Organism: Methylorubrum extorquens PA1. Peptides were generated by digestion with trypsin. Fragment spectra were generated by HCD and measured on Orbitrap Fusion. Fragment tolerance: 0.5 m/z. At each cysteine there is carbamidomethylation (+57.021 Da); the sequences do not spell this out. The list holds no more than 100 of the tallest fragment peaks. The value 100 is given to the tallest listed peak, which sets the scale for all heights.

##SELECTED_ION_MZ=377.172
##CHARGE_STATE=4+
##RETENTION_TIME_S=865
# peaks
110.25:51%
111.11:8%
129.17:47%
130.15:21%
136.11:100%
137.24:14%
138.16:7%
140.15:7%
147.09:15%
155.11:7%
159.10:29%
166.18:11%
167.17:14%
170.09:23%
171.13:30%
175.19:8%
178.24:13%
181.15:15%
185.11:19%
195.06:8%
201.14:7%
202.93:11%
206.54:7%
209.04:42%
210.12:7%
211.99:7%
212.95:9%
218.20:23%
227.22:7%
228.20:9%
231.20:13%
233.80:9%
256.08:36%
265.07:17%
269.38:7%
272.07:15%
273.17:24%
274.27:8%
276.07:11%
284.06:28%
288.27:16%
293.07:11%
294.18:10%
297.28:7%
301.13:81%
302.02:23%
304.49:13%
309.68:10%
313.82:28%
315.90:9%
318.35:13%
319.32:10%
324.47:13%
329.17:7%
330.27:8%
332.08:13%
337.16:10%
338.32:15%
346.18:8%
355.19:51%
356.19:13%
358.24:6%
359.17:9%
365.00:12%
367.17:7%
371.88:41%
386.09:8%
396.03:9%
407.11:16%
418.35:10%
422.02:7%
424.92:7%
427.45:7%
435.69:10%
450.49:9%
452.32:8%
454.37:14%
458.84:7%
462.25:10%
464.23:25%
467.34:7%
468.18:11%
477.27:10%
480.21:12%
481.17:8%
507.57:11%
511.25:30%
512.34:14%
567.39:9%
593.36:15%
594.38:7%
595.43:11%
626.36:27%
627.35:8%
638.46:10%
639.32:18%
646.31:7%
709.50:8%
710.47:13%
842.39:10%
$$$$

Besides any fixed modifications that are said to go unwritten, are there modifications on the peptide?
No, none.

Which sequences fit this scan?
AYHYETDDGVHAK
Probability: 99%

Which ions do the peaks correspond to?
136.11 (imm(Y)), 110.25 (imm(H)), 355.19 (y3), 129.17 (y1-18), 511.25 (y5), 313.82 (y6(2+)), 626.36 (y6), 218.20 (y2), 147.09 (y1), 356.19 (y3 isotope), 842.39 (y8), 337.16 (y3-18), 627.35 (y6 isotope), 201.14 (y2-17), 646.31 (b5-18)